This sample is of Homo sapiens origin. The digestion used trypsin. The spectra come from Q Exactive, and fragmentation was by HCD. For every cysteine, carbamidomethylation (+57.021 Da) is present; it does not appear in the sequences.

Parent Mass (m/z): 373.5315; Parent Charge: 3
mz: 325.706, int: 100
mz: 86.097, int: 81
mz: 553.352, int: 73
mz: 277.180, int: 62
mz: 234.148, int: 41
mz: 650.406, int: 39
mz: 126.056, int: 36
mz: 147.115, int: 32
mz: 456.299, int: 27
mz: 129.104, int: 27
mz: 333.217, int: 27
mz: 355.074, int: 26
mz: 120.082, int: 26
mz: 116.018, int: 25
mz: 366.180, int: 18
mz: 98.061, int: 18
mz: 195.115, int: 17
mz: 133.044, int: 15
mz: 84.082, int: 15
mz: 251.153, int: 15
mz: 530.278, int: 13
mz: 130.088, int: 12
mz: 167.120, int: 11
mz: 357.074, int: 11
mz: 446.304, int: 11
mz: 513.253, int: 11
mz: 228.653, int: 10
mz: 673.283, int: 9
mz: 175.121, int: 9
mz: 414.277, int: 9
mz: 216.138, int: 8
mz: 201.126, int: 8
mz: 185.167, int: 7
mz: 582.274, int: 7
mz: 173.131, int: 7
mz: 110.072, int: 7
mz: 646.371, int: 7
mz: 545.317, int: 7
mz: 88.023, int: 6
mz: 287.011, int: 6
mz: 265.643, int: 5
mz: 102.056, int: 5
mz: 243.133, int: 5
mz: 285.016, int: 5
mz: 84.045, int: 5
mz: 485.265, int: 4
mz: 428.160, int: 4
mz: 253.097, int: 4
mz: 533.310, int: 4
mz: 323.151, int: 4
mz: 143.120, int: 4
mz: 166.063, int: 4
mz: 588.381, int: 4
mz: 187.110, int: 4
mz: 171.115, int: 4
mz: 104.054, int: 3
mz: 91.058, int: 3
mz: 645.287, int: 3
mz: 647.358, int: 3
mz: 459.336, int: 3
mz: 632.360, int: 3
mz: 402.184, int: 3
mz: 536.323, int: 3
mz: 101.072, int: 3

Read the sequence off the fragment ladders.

The precursor, m/z 373.5315 with charge state 3+, has neutral mass 1117.573 Da.

The y ions, taken from the C-terminus, build up from water plus a proton (19.018):
y1 147.115: +128.097 = K
y2 234.148: +87.033 = S
y3 333.217: +99.069 = V
y4 446.304: +113.087 = L/I
Between the last y ion and the whole peptide (MH+): 672.28 = an open gap

From the N-terminus, the b series, with one proton (1.007) as its origin:
b2 251.153: +250.146 = tentatively H + L/I, order unknown
b3 366.180: +115.027 = D
b4 513.253: +147.073 = F
b5 673.283: +160.030 = C(+57.02)

These singly charged ions give only part of the sequence: [gap 250.146]DFCLVSK. Leu and Ile weigh the same, so both are written L.

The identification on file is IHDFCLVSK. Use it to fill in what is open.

Gap 250.146 -> IH (250.143)
Peptide mass: 1117.559 Da (calculated).

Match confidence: 99%
Fragment ions: {"84.082": "imm(K-NH3)", "86.097": "imm(L/I)", "110.072": "imm(H)", "120.082": "imm(F)", "129.104": "y1-H2O", "130.088": "y1-NH3", "133.044": "imm(C(cam))", "147.115": "y1", "216.138": "y2-H2O", "234.148": "y2", "251.153": "b2", "333.217": "y3", "366.180": "b3", "446.304": "y4", "513.253": "b4", "645.287": "a5", "673.283": "b5"}